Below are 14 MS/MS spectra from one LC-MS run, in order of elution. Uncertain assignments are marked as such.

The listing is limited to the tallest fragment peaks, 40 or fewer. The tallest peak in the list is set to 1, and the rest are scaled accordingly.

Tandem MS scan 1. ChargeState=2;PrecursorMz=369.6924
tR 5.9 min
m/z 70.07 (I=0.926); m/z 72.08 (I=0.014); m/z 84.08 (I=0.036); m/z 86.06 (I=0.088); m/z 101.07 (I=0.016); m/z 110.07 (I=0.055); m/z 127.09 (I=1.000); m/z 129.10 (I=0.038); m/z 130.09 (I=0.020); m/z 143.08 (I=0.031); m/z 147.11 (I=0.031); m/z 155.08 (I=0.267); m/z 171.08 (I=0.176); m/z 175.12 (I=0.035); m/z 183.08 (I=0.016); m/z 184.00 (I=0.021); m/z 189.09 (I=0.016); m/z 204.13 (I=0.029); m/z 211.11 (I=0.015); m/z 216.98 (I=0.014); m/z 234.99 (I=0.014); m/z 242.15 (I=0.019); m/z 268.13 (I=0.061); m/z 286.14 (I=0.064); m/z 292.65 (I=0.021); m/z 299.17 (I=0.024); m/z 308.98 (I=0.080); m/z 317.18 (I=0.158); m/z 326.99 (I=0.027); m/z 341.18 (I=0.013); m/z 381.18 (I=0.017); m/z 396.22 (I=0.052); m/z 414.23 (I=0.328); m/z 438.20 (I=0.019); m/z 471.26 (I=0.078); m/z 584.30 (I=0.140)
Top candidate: GPP[Oxidation]GPP[Oxidation]GK
Reliability: 0.75
Close rivals: something else (confidence 0.25)
Assigned peaks:
a2: 127.09
imm. P: 70.07
y4: 414.23
b2: 155.08
internal P[Oxidation]G: 171.08
y3: 317.18
y6: 584.30
y5: 471.26
b3: 268.13
y4-H2O: 396.22
y1-H2O: 129.10
imm. K-NH3: 84.08
internal P[Oxidation]G-CO: 143.08
y1: 147.11
y2: 204.13
y3-H2O: 299.17
y6++: 292.65
y1-NH3: 130.09
internal P[Oxidation]GPP[Oxidation]G: 438.20
internal P[Oxidation]GPP[Oxidation]: 381.18
internal PP[Oxidation]: 211.11
y7++: 341.18

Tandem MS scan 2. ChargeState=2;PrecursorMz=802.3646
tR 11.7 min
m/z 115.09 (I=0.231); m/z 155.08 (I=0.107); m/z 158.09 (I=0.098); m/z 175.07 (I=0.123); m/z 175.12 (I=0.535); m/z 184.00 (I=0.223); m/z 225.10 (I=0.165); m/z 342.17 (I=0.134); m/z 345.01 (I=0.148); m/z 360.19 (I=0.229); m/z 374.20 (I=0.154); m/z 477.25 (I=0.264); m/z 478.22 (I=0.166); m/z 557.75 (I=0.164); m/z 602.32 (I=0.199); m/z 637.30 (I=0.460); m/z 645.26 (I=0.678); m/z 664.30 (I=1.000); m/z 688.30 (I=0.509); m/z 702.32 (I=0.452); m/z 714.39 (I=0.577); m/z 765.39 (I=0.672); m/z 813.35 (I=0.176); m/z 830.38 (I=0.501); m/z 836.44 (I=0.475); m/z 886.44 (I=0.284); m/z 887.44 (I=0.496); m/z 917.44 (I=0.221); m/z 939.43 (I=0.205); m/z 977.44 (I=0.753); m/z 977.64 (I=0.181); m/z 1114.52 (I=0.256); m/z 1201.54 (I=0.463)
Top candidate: SSRASHFQSHSSER as its M+1 isotope
Reliability: 0.90
Source protein: Filaggrin-2 (FLG2, Q5D862)
Assigned peaks:
y8: 977.44
y1: 175.12
y7: 830.38
y10: 1201.54
y6: 702.32
y9: 1114.52
y7-NH3: 813.35
y4: 478.22
y9++: 557.75
b2: 175.07
y1-NH3: 158.09

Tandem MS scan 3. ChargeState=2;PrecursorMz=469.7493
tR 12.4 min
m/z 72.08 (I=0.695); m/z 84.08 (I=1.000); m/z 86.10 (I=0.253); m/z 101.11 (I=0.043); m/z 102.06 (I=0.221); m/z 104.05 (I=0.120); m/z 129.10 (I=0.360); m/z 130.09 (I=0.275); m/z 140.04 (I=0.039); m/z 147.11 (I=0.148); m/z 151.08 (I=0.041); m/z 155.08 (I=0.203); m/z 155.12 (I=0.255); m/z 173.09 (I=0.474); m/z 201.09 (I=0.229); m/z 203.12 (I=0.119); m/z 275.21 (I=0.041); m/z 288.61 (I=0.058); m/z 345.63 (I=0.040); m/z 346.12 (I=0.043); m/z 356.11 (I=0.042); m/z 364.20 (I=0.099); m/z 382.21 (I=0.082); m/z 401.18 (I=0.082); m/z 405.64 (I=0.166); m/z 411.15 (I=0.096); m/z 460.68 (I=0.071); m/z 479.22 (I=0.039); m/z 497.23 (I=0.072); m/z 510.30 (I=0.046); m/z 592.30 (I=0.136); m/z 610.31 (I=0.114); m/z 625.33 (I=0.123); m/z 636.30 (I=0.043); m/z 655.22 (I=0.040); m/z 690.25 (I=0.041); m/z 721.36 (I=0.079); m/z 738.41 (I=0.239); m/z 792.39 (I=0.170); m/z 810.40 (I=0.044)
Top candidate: AEIDNVKK, carrying a sodium ion in place of a proton (+21.982 Da) at an undetermined site
Reliability: 0.90
Source protein: Keratin, type II cytoskeletal 5 (KRT5, P13647)
Assigned peaks:
imm. K-NH3: 84.08
imm. V: 72.08
a2: 173.09
y1-H2O: 129.10
y1-NH3: 130.09
imm. L/I: 86.10
y6: 738.41
b2: 201.09
imm. E: 102.06
b7: 792.39
y1: 147.11
y5: 625.33
imm. K: 101.11
y2: 275.21
internal D[Cation:Na]NVK: 479.22

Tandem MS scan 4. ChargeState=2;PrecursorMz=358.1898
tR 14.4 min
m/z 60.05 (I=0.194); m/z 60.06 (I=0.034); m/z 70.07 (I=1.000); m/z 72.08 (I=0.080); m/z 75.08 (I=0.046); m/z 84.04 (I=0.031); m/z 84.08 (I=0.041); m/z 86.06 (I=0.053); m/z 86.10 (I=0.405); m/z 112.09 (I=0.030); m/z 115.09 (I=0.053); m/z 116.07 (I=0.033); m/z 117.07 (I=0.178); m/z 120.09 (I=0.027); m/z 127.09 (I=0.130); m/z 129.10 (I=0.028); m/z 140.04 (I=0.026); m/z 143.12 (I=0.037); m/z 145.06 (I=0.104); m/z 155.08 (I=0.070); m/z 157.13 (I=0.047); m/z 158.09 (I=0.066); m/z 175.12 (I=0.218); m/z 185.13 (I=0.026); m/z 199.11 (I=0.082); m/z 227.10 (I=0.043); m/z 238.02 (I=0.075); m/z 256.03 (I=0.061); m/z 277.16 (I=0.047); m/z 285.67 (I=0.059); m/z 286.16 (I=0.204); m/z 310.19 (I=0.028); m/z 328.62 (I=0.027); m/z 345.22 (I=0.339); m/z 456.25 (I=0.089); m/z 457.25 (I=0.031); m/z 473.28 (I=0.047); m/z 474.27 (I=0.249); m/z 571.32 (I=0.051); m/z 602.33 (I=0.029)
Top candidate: unassigned

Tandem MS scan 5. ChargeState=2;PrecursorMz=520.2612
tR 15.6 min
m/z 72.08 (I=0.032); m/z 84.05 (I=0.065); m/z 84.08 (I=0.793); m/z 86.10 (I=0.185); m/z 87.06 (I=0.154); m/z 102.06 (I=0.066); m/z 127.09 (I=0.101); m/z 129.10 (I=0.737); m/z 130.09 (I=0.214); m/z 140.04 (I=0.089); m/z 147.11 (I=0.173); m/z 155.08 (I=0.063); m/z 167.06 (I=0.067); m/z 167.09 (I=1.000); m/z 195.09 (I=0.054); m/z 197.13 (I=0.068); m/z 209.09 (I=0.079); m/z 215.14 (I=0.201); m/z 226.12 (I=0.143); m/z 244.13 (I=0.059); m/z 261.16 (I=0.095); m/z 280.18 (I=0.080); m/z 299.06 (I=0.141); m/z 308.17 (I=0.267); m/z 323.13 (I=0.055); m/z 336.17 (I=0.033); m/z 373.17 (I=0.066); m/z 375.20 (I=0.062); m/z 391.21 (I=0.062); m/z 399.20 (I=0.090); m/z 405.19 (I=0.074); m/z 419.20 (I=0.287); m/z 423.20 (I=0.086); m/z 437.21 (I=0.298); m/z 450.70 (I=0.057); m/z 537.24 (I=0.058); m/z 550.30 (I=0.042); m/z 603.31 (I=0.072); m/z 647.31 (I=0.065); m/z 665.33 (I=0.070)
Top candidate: ELH[Carbamidomethyl]LDNNK
Reliability: 0.75
Close rivals: something else (confidence 0.25)
Assigned peaks:
imm. K-NH3: 84.08
y1-H2O: 129.10
b3: 437.21
b3-H2O: 419.20
y1-NH3: 130.09
a2: 215.14
imm. L/I: 86.10
y1: 147.11
imm. N: 87.06
y2: 261.16
y6++: 399.20
internal H[Carbamidomethyl]LD: 423.20
y5: 603.31
b5: 665.33
a1: 102.06
imm. E-H2O: 84.05
b5-H2O: 647.31
y3: 375.20
y2-NH3: 244.13
internal H[Carbamidomethyl]LDN: 537.24
b4: 550.30

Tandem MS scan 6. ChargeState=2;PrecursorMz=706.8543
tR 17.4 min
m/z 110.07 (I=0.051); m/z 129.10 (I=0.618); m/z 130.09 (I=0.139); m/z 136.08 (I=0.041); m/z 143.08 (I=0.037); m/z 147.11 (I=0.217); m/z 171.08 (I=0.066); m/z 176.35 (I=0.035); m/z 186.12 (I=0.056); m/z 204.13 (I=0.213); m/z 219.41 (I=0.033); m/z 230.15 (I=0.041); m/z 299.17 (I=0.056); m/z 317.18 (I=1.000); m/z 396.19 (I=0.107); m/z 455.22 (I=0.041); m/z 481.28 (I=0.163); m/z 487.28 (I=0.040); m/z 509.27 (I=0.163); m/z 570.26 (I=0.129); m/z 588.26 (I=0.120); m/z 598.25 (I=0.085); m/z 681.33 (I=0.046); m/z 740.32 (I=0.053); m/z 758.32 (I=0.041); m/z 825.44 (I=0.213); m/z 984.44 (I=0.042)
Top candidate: EGTKGDP[Oxidation]GPAGLP[Oxidation]GK
Reliability: 0.40
Close rivals: something else (confidence 0.60)
Assigned peaks:
y3: 317.18
y1-H2O: 129.10
y1: 147.11
y2: 204.13
y9: 825.44
internal P[Oxidation]GPAGL: 509.27
y1-NH3: 130.09
b6-H2O: 570.26
b6: 588.26
internal P[Oxidation]GPAG: 396.19
internal P[Oxidation]G: 171.08
y3-H2O: 299.17
y2-H2O: 186.12
b8-H2O: 740.32
internal TK: 230.15
b5-H2O: 455.22
b8: 758.32
y5: 487.28
internal P[Oxidation]G-CO: 143.08

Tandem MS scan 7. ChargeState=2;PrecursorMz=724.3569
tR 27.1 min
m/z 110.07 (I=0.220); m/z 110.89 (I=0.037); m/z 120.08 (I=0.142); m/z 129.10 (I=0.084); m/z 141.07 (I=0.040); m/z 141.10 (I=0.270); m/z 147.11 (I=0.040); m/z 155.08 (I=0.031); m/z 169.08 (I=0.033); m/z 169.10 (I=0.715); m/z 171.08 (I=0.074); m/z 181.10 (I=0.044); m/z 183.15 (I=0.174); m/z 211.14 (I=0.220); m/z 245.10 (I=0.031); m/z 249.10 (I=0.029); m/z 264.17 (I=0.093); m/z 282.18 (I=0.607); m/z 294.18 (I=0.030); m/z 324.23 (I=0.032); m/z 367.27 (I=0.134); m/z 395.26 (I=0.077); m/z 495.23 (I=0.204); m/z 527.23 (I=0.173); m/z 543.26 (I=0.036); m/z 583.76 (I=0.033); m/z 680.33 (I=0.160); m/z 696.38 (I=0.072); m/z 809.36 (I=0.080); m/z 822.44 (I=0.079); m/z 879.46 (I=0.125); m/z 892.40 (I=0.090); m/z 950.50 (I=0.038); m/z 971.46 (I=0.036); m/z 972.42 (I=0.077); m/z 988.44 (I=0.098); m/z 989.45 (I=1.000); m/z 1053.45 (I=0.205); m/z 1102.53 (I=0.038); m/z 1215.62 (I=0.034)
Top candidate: APLIPM[Oxidation]EHC[Carbamidomethyl]TTR[Label:13C(6)]
Reliability: 0.80
Close rivals: APLIP[Oxidation]MEHC[Carbamidomethyl]TTR[Label:13C(6)] (confidence 0.20)
Source protein: SPARC (SPARC, P09486)
Assigned peaks, assuming the first:
y8-CH4SO: 989.45
b2: 169.10
b3: 282.18
a2: 141.10
internal PL: 211.14
imm. H: 110.07
y8: 1053.45
y8-CH4SO++: 495.23
internal PL-CO: 183.15
y8++: 527.23
y5: 680.33
a4: 367.27
b3-H2O: 264.17
y7-CH4SO: 892.40
y6: 809.36
b4: 395.26
y9-CH4SO: 1102.53
y4: 543.26
y10-CH4SO: 1215.62
b10++: 583.76
internal PLI: 324.23
internal PM[Oxidation]: 245.10

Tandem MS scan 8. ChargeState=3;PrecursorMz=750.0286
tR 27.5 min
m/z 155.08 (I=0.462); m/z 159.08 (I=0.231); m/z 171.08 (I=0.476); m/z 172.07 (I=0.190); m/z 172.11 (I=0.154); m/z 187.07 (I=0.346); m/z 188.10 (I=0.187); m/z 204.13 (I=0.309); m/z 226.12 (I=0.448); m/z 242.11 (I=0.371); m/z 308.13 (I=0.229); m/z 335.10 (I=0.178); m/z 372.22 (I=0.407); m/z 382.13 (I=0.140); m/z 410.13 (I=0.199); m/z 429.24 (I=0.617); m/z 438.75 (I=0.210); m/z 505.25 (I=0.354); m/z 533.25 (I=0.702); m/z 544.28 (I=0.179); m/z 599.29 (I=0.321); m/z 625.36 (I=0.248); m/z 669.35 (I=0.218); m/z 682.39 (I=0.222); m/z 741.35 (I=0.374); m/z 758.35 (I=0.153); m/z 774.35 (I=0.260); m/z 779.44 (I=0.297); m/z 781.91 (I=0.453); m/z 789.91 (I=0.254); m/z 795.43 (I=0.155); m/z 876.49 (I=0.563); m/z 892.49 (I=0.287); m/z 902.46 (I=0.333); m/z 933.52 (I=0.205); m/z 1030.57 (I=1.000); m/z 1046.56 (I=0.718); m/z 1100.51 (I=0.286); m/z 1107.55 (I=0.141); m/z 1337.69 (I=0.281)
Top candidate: no confident match

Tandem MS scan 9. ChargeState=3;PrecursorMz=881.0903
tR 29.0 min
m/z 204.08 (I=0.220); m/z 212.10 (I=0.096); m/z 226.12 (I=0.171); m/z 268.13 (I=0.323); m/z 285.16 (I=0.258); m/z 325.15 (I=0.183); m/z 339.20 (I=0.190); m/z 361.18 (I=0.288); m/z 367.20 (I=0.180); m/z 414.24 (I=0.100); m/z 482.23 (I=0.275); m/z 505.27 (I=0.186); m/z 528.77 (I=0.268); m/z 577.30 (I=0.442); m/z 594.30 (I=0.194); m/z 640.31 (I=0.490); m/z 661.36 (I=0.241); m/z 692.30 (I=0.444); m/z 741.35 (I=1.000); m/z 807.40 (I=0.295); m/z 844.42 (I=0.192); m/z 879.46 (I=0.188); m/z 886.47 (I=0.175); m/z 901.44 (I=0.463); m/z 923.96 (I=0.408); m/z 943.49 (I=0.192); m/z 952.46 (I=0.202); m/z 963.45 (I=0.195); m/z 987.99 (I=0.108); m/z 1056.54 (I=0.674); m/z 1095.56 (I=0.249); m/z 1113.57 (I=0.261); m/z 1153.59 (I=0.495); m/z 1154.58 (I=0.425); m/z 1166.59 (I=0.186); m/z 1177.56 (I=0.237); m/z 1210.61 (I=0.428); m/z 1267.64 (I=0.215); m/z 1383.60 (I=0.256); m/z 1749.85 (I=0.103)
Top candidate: unidentified

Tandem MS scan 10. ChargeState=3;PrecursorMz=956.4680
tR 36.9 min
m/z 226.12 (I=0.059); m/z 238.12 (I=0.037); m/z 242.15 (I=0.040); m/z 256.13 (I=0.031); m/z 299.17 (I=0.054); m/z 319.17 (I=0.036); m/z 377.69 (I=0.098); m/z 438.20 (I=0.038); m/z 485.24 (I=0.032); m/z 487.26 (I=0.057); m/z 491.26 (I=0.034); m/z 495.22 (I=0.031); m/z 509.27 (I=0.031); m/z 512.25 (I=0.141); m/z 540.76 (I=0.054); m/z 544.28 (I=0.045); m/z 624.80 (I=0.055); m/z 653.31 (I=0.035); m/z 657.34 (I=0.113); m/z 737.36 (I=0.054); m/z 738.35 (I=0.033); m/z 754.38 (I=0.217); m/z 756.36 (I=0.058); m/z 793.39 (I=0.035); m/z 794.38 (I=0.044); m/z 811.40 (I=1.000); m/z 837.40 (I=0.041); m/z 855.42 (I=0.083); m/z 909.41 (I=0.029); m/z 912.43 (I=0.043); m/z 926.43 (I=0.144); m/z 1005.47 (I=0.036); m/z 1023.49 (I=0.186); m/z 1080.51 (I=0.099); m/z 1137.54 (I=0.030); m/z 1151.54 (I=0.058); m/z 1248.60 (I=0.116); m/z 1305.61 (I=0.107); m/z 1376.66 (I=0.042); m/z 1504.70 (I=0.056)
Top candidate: unknown

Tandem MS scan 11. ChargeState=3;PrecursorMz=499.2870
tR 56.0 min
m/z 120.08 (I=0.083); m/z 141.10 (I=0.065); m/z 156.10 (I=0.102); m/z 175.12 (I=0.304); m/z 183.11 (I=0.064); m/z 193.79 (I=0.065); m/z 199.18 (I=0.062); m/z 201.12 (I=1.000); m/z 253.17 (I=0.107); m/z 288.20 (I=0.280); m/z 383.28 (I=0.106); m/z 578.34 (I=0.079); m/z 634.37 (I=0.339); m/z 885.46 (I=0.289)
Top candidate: DILLRPELEELR
Reliability: 0.85
Close rivals: something else (confidence 0.15)
Assigned peaks:
a2: 201.12
y10++: 634.37
y1: 175.12
y7: 885.46
y2: 288.20
internal LLR: 383.28

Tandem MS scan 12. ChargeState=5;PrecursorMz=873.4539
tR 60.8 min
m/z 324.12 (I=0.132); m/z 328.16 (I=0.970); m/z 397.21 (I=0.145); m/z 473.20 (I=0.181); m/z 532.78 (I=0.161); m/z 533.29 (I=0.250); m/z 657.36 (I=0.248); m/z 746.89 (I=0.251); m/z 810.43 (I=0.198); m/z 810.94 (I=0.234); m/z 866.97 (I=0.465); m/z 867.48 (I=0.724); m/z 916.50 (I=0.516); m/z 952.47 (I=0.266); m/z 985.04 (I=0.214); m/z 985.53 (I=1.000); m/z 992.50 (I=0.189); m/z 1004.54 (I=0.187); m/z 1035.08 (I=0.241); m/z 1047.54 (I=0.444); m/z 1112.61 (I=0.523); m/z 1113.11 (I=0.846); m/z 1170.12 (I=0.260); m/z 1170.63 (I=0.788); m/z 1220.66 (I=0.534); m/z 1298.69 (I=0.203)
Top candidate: NNVVSVNKEPVAEPDIM[Oxidation]ATN[Deamidated]GVVHVITNVLQPPANRPQER
Reliability: 0.40
Close rivals: NNVVSVNKEPVAEPDIM[Oxidation]ATNGVVHVITN[Deamidated]VLQPPANRPQER (confidence 0.05); something else (confidence 0.55)
Assigned peaks, assuming the first:
b3: 328.16
y20++ M+1: 1113.11
y15++ M+1: 867.48
y22++: 1220.66
y20++: 1112.61
y16++: 916.50
y15++: 866.97
y9-NH3: 1047.54
y21++: 1170.12
y14++ M+1: 810.94
y17++: 985.04
y14++: 810.43
internal PDIM[Oxidation]: 473.20
y9++: 532.78

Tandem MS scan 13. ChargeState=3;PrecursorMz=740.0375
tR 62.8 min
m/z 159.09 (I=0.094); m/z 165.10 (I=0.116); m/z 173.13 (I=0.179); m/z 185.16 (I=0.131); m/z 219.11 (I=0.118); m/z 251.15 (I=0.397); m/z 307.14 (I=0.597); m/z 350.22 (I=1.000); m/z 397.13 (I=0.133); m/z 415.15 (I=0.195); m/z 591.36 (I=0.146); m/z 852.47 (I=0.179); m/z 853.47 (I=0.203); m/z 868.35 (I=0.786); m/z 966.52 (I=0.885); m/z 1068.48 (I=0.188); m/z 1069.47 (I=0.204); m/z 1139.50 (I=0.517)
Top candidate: VIHLQFNNIASITD[Dehydrated]DTFC[Carbamidomethyl]K
Reliability: 0.15
Close rivals: VIHLQFNNIASITDD[Dehydrated]TFC[Carbamidomethyl]K (confidence 0.15); VIHLQFNNIASIT[Dehydrated]DDTFC[Carbamidomethyl]K (confidence 0.05); VIHLQFNNIASITDDT[Dehydrated]FC[Carbamidomethyl]K (confidence 0.05); something else (confidence 0.60)
Assigned peaks, assuming the first:
b3: 350.22
b8: 966.52
y7: 868.35
y2: 307.14
y10: 1139.50
internal IH: 251.15
internal TD[Dehydrated]DT: 415.15
b7: 852.47
b5: 591.36
a2: 185.16

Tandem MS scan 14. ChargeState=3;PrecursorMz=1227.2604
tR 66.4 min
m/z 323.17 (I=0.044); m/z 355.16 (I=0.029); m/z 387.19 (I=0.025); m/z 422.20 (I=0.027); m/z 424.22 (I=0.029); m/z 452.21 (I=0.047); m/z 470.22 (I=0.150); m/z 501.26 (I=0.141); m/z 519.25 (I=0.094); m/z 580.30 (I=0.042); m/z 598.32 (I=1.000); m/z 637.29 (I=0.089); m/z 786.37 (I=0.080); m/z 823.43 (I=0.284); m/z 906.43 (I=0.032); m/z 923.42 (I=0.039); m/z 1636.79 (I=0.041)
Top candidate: TGDAGPVGPPGPP[Oxidation]GPP[Oxidation]GPPGPPSAGFDFSFLPQPPQEK
Reliability: 0.10
Close rivals: TGDAGPVGPPGPP[Oxidation]GPPGPP[Oxidation]GPPSAGFDFSFLPQPPQEK (confidence 0.10); TGDAGPVGPPGPPGPP[Oxidation]GPP[Oxidation]GPPSAGFDFSFLPQPPQEK (confidence 0.10); something else (confidence 0.70)
Assigned peaks, assuming the first:
y5: 598.32
y7: 823.43
y4: 501.26
internal PPGPP[Oxidation]G: 519.25
b8-H2O: 637.29
internal PPQE: 452.21
internal PQP: 323.17
y5-H2O: 580.30
y14: 1636.79
b11: 906.43
internal PQE: 355.16
internal PGPP[Oxidation]G: 422.20
y3-NH3: 387.19

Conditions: organism=Homo sapiens. The sample: material: skin, inner arm (sun-protected). Protease used: trypsin. Run on LTQ Orbitrap Velos.